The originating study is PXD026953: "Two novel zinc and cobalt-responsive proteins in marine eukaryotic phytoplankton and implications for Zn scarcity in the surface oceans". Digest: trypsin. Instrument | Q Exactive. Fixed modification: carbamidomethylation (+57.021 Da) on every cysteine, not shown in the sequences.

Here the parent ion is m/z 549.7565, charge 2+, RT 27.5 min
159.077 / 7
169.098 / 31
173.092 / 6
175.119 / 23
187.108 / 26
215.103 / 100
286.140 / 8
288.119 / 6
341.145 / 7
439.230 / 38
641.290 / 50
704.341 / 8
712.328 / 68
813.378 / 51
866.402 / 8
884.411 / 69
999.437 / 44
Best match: VDATASDTYR - very high
Formula: C45H71N13O19 | Precursor mass error: -0.4 ppm | Share of listed intensity explained: 92% | Backbone bonds with an ion: 7 of 9 | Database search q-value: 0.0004 | From protein: Aconitate hydratase B (acnB, B8C3V9)
Ion assignments:
  215.103 b2
  884.411 y8
  712.328 y6
  813.378 y7
  641.290 y5
  999.437 y9
  439.230 y3
  187.108 a2
  175.119 y1
  866.402 y8-H2O
  286.140 b3
  159.077 int. AS
  288.119 int. DAT
  173.092 int. AT